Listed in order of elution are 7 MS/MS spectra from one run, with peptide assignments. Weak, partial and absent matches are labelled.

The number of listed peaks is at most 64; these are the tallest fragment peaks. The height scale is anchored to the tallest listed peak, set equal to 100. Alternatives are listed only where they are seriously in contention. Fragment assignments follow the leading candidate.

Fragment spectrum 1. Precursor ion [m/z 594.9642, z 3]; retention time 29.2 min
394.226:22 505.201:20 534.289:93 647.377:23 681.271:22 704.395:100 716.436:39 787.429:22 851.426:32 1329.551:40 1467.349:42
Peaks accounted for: 534.289 y6, 647.377 y7, 704.395 y8, 787.429 y9-CH4SO, 851.426 y9
Call: AIM[+15.9949]ANAGSSLM[+15.9949]GIGTATGK [60%]; or other [40%]

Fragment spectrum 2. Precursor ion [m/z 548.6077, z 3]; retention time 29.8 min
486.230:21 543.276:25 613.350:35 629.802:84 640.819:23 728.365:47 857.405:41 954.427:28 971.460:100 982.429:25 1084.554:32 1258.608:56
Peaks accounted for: 486.230 y7++, 613.350 y4, 629.802 y10++, 728.365 y5, 857.405 y6, 954.427 y7-NH3, 971.460 y7, 1084.554 y8, 1258.608 y10
Call: GITNSSLNEDYFKR [90%]
Formula: C71H110N20O25; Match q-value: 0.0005; Order taken from the database: G1-N4, Y11-R14

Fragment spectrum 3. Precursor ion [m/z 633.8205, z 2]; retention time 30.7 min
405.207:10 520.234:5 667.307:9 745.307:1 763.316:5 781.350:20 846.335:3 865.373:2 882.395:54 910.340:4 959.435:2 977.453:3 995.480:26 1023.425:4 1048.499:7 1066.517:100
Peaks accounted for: 405.207 y3, 520.234 y4, 667.307 y5, 781.350 y6, 865.373 y7-NH3, 882.395 y7, 977.453 y8-H2O, 995.480 y8, 1048.499 y9-H2O, 1066.517 y9
Call: TVALTNFDTER [99%]
Formula: C54H87N15O20; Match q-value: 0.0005; Order taken from the database: T1-V2, T9-R11

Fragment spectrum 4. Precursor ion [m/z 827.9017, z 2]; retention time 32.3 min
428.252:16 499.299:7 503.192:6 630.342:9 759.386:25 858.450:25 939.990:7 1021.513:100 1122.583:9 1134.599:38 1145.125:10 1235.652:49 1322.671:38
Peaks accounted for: 499.299 y5, 503.192 b5-H2O, 630.342 y6, 759.386 y7, 858.450 y8, 1021.513 y9, 1134.599 y10, 1235.652 y11, 1322.671 y12
Call: GM[+15.9949]QSTIYVEMAPGVR [99%]
Formula: C70H115N19O23S2; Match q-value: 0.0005; Order taken from the database: G1-Q3, A11-R15

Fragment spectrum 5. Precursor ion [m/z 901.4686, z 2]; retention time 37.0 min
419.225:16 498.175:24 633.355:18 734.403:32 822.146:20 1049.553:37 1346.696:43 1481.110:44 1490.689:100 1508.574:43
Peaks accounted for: 419.225 y4, 633.355 y6, 734.403 y7, 1049.553 y10, 1490.689 y13
Call: VLVDYYDSLTLTGNTK [90%]
Formula: C81H128N18O28; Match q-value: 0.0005; Order taken from the database: V1-V3, D4-Y6, D7-L9, L11-T12, G13-K16

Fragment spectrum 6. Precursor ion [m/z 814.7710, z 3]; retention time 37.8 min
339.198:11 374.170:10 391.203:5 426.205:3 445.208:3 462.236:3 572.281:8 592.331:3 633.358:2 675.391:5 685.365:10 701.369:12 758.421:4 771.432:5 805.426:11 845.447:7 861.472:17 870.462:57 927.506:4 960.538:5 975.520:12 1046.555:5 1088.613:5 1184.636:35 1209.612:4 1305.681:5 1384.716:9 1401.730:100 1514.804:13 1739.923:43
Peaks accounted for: 374.170 b3-NH3, 391.203 b3, 445.208 b4-NH3, 462.236 b4, 572.281 b5-H2O, 675.391 y5, 685.365 b6-H2O, 701.369 y11++, 861.472 y6, 870.462 y14++, 960.538 y7, 1384.716 y11-NH3, 1401.730 y11, 1514.804 y12, 1739.923 y14
Call: QYVAQIPQLPNTEVWFQRPK [90%]
Formula: C114H172N30O30; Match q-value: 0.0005; Order taken from the database: Q1-V3, Q5-I6, P7-Q8, P10-E13, F16-K20

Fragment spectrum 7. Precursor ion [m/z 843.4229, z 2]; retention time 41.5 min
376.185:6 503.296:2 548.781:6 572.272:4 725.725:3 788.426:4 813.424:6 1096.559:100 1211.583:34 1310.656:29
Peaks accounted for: 376.185 b3, 548.781 y8++, 813.424 y6, 1096.559 y8, 1211.583 y9, 1310.656 y10
Call: EFVVDPWQIYYAR [90%]
Formula: C82H112N18O21; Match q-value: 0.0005; Order taken from the database: E1-V3, P6-W7, Q8-R13

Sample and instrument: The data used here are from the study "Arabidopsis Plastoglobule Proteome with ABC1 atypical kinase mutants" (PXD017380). The sample comes from Arabidopsis thaliana. Sample conditions: strain: Col-0; time: 2.5 weeks growth; medium: soil, 16 hour photoperiod. Proteins were subjected to digestion with trypsin. Source instrument: Q Exactive.